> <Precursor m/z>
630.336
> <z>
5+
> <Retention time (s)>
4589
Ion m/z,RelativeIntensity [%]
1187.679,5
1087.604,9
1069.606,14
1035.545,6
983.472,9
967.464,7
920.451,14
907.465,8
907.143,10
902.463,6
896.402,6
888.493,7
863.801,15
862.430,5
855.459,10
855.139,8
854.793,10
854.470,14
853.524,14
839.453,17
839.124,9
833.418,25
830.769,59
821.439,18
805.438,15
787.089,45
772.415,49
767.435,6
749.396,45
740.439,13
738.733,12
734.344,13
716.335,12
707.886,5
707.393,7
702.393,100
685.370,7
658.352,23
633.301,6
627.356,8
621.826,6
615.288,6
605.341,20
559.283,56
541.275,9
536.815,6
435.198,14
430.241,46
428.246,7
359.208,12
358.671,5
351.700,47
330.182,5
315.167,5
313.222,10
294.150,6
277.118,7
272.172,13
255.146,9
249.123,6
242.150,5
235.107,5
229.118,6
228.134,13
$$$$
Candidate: YRDPTTVTTLRVPVFRPMDLMVEASPR (firm)
PTMs: none; Theoretical neutral mass: 3146.6369 Da; Share of listed intensity explained: 63%; Cleavages seen: 13 of 26; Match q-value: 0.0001; Precursor neutral mass: 3146.644 Da; Order not shown by the fragments: Y1-D3, P4-T5, T9-V12, P13-D19, P26-R27
Annotated peaks: y(2) at 272.172; y(3) at 359.208; y(4) at 430.241; y(5) at 559.283; y(6) at 658.352; y(8) at 902.463; y(19)+++ at 738.733; y(20)+++ at 772.415; y(21)+++ at 805.438; y(22)+++ at 839.124; b(3) at 435.198; b(5) at 633.301; b(6) at 734.344; b(7) at 833.418; b(12)++ at 702.393; b(19)+++ at 749.396; b(20)+++ at 787.089; b(21)+++ at 830.769; b(22)+++ at 863.801; y(2)-NH3 at 255.146; y(5)-H2O at 541.275; b(5)-H2O at 615.288; b(6)-H2O at 716.335; b(6)-H2O++ at 358.671; internal-DL at 229.118; y(22)+++ isotope at 839.453

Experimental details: Species: Homo sapiens. Protease used: trypsin. Instrument: Q Exactive HF-X (fragmentation by HCD).